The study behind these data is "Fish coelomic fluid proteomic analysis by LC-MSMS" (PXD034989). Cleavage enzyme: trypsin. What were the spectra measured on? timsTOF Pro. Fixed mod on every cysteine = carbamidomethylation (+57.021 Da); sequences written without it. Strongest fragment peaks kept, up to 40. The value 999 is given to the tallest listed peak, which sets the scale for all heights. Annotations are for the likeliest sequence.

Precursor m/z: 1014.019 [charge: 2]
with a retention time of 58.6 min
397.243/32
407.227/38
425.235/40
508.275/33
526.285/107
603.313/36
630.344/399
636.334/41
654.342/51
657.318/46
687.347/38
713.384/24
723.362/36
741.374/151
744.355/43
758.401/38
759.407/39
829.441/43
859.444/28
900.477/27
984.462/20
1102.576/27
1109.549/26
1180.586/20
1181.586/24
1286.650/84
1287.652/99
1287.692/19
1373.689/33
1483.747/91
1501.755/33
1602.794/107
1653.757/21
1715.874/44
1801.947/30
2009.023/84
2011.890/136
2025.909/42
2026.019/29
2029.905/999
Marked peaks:
m/z 397.243: a4
m/z 407.227: b4-H2O
m/z 425.235: b4
m/z 508.275: b5-H2O
m/z 526.285: b5
m/z 636.334: b6-H2O
m/z 654.342: b6
m/z 687.347: y13 2+
m/z 723.362: b7-H2O
m/z 741.374: b7
m/z 1102.576: y10
m/z 1286.650: y12
m/z 1287.652: y12 isotope
m/z 1373.689: y13
m/z 1483.747: y14-H2O
m/z 1501.755: y14
m/z 1602.794: y15
Matches:
- [Gln->pyro-Glu]-QITVTQSPSITTAQGQEVR [very likely]
Elemental formula: C85H143N25O32
Calculated mass: 2026.0331 Da
Share of listed intensity explained: 32%
Backbone bonds with an ion: 5 of 18
Residues the ladder does not order: Q1-V4, P8-S9, I10-R19